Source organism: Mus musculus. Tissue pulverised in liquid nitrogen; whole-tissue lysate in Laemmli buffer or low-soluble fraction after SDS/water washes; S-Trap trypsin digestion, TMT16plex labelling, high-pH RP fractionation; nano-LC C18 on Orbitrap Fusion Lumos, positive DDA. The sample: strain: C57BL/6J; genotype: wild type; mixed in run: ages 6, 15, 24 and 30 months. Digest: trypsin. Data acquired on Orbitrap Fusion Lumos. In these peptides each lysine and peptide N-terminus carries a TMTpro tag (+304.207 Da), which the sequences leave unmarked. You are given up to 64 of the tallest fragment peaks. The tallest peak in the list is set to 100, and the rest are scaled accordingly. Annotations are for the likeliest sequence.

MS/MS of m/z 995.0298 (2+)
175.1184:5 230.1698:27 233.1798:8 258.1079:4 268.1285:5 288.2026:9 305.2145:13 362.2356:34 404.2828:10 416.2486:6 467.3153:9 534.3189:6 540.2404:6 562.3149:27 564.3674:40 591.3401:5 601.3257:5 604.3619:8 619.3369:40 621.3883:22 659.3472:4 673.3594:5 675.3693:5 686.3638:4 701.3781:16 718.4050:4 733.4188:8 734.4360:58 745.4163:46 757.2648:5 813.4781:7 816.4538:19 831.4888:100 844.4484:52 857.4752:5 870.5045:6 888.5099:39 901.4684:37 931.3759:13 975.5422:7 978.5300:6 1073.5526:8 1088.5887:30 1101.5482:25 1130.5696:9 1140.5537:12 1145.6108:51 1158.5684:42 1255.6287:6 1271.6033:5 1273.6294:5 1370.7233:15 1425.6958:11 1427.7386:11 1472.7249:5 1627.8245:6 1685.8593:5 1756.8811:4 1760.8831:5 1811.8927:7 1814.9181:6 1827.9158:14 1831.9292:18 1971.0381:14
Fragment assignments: y(2) +P[Oxidation]K = 564.37 | y(3) +G = 621.39 | y(4) +P[Oxidation] = 734.44 | y(5) +P = 831.49 | y(6) +G = 888.51 | y(7) +S = 975.54 | y(8) +P[Oxidation] = 1088.59 | y(9) +G = 1145.61 | y(11) +PQ = 1370.72 | y(12) +G = 1427.74 | y(14) +P[Oxidation]S = 1627.82 | b(1) +G = 362.24 | b(3) +P[Oxidation]S = 562.31 | b(4) +G = 619.34 | b(6) +PQ = 844.45 | b(7) +G = 901.47 | b(9) +P[Oxidation]S = 1101.55 | b(10) +G = 1158.57 | b(11) +P = 1255.63 | b(13) +P[Oxidation]G = 1425.70 | y(3)-NH3 = 604.36 | b(4)-H2O = 601.33 | b(10)-H2O = 1140.55 | a(3) = 534.32 | a(4) = 591.34 | a(6) = 816.45 | a(9) = 1073.55 | a(10) = 1130.57 | int. P[Oxidation]SG = 258.11 | int. GPP[Oxidation] = 268.13 | int. P[Oxidation]SGPQG = 540.24 | whole tag = 305.21
ID: GP[Oxidation]SGPQGP[Oxidation]SGPP[Oxidation]GP[Oxidation]K (prob. 75%)
Neutral mass: 1988.045 Da